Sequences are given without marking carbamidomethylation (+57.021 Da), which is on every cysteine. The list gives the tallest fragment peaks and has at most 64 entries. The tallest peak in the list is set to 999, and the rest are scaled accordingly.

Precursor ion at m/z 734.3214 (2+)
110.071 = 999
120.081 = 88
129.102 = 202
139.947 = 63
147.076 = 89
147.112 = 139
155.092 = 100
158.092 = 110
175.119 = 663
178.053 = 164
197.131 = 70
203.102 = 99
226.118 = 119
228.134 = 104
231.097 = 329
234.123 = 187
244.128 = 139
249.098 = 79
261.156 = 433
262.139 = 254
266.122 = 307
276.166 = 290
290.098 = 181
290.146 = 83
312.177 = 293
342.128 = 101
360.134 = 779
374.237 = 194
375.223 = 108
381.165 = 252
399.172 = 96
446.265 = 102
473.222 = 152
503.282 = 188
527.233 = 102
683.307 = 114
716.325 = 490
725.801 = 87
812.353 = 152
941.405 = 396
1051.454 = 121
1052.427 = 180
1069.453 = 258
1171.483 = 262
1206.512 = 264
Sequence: NFHQEENQEHR (confidence 99%)
PTMs: none
Elemental formula: C60H86N22O22
Calculated monoisotopic mass: 1466.6287 Da
Error: -0.3 ppm
Intensity explained: 47%
Bonds covered: 7 of 10
Protein match: Dickkopf-like protein 1 (Dkkl1, Q9QZL9)
Protein positions: 74-84
Stretches of unproven order: N1-F2, N7-E9
Peaks accounted for:
* 110.071 = immonium H
* 120.081 = immonium F
* 158.092 = y1-NH3
* 175.119 = y1
* 234.123 = a2
* 266.122 = int(HQ)
* 312.177 = y2
* 381.165 = b3-H2O
* 399.172 = b3
* 527.233 = b4
* 683.307 = y5
* 725.801 = p-NH3^2+
* 812.353 = y6
* 941.405 = y7
* 1051.454 = y8-H2O
* 1052.427 = y8-NH3
* 1069.453 = y8
* 1206.512 = y9

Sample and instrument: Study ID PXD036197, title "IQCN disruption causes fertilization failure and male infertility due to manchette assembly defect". The sample under study is from Mus musculus. Experimental condition: strain: C57BL/6J; material: testis; time: 8 weeks of age; extract: calmodulin immunoprecipitation eluate. The sample was digested using trypsin. These spectra were measured on Q Exactive HF. Note that fragments of known charge are reported as if singly charged.